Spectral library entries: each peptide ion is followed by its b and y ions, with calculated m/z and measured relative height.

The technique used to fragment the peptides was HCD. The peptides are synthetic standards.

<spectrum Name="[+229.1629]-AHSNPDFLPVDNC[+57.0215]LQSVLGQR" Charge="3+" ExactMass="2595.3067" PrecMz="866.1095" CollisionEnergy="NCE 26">
<mz>175.119 303.178 320.174 360.199 426.214 438.266 473.283 499.748 525.298 556.290 572.352 587.803 604.817 639.341 654.351 659.383 694.851 711.864 743.378 768.886 787.442 799.920 848.901 851.421 900.526 905.443 969.472 979.494 998.489 1012.989 1060.557 1062.523 1111.573 1119.065 1174.600 1211.605 1289.627 1307.695 1388.695 1485.748 1598.832</mz>
<intensity>5 2 4 18 36 1 16 100 1 74 6 1 10 14 8 15 1 9 93 3 14 9 12 7 10 7 12 3 15 6 5 6 63 9 9 1 14 1 5 53 3</intensity>
<label>"y1" "y2" "b4(2+)" "y3" "b6(2+)" "b2" "y4" "b7(2+)" "b3" "b8(2+)" "y5" "y10(2+)" "b9(2+)" "b4" "b10(2+)" "y6" "y12(2+)" "b11(2+)" "y13(2+)" "b12(2+)" "y7" "y14(2+)" "b13(2+)" "b6" "y8" "b14(2+)" "b15(2+)" "y17(2+)" "b7" "b16(2+)" "y9" "b17(2+)" "b8" "b18(2+)" "y10" "b20(2+)" "y11" "b10" "y12" "y13" "y14"</label>
</spectrum>

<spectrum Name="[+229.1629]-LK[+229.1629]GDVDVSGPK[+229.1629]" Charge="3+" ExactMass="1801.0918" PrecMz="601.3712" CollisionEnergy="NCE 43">
<mz>237.168 265.679 343.254 350.760 376.276 379.270 436.784 473.328 486.318 530.350 543.832 593.366 617.382 636.882 665.393 700.512 716.450 730.430 831.477 872.561 930.546 1045.573 1086.656 1102.594 1185.724</mz>
<intensity>9 1 13 3 20 3 87 29 6 25 100 6 33 5 3 3 22 3 6 8 12 2 12 2 1</intensity>
<label>"y2(2+)" "y3(2+)" "b1" "b2(2+)" "y1" "b3(2+)" "b4(2+)" "y2" "b5(2+)" "y3" "b6(2+)" "b7(2+)" "y4" "b8(2+)" "b9(2+)" "b2" "y5" "y10(2+)" "y6" "b4" "y7" "y8" "b6" "y9" "b7"</label>
</spectrum>

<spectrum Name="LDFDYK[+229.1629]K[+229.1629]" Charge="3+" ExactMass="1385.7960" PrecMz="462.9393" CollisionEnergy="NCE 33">
<mz>229.118 367.270 376.276 448.802 491.214 506.316 579.850 637.363</mz>
<intensity>16 20 17 69 1 57 100 78</intensity>
<label>"b2" "y2(2+)" "y1" "y3(2+)" "b4" "y4(2+)" "y5(2+)" "y6(2+)"</label>
</spectrum>

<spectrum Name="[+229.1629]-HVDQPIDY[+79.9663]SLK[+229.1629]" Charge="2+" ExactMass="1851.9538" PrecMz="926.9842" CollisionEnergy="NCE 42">
<mz>367.229 376.276 466.298 489.360 576.392 581.324 709.383 806.436 819.422 919.520 934.448 1034.547 1047.532 1144.585</mz>
<intensity>92 71 29 16 14 100 34 4 18 5 9 11 3 13</intensity>
<label>"b1" "y1" "b2" "y2" "y3" "b3" "b4" "b5" "y4" "b6" "y5" "b7" "y6" "y7"</label>
</spectrum>

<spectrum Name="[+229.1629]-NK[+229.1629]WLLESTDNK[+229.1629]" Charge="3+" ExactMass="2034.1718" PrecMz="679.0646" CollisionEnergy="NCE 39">
<mz>344.213 351.239 376.276 444.279 490.319 500.821 557.363 605.346 621.884 665.400 701.471 706.393 715.924 773.438 793.425 830.459 887.550 922.468 1000.634 1035.552 1113.719 1148.636 1334.715</mz>
<intensity>24 50 34 94 88 100 35 28 32 11 12 21 2 11 38 2 8 22 9 15 3 6 2</intensity>
<label>"b1" "b2(2+)" "y1" "b3(2+)" "y2" "b4(2+)" "b5(2+)" "y3" "b6(2+)" "b7(2+)" "b2" "y4" "b8(2+)" "b9(2+)" "y5" "b10(2+)" "b3" "y6" "b4" "y7" "b5" "y8" "y9"</label>
</spectrum>

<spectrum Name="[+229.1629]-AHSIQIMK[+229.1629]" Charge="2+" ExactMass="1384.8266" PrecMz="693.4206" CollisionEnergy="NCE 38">
<mz>301.207 376.276 383.724 438.266 507.316 525.298 543.321 620.400 638.382 748.459 766.441 861.543 879.525 948.575 1010.565 1085.634</mz>
<intensity>100 76 10 67 80 70 22 59 39 60 62 29 29 46 11 23</intensity>
<label>"b1" "y1" "b5(2+)" "b2" "y2" "b3" "y7(2+)" "y3" "b4" "y4" "b5" "y5" "b6" "y6" "b7" "y7"</label>
</spectrum>

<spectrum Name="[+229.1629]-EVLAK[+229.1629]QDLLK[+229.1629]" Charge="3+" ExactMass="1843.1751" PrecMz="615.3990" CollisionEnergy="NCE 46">
<mz>359.213 376.276 458.281 489.360 500.334 564.363 571.365 601.897 602.444 621.877 637.416 642.402 678.419 693.958 717.471 734.961 743.492 845.529 999.660 1127.719 1242.746 1273.824</mz>
<intensity>100 60 69 29 8 4 55 3 38 58 5 38 6 4 17 2 4 23 2 1 4 1</intensity>
<label>"b1" "y1" "b2" "y2" "b5(2+)" "b6(2+)" "b3" "y6(2+)" "y3" "b7(2+)" "y7(2+)" "b4" "b8(2+)" "y8(2+)" "y4" "b9(2+)" "y9(2+)" "y5" "b5" "b6" "b7" "y7"</label>
</spectrum>